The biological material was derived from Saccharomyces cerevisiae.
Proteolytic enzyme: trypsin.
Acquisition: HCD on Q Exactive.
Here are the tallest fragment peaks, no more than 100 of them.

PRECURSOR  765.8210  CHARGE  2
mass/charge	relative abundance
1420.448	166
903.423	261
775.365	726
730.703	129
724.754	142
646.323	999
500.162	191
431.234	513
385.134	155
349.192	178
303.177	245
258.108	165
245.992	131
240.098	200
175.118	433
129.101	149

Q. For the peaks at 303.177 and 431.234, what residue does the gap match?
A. The gap equals 128.057 and corresponds to glutamine (Q), which has a residue mass of 128.059.

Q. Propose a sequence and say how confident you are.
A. [-17.0265]-QTGDDQQESQQQR
Posterior probability: 0.99

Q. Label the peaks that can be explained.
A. y(1) 175.118; int. QE-H2O 240.098; int. QE 258.108; y(2) 303.177; b(4) 385.134; y(3) 431.234; b(5) 500.162; y(5) 646.323; y(6) 775.365; y(7) 903.423

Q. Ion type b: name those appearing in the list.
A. b4 and b5.

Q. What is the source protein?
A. Eukaryotic initiation factor 4F subunit p150 (TIF4631, P39935), residues 22 to 34.

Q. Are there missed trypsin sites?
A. Zero.

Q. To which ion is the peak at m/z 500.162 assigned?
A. m/z 500.162 is labelled b(5), which refers to the first 5 residues (QTGDD), charge 1+.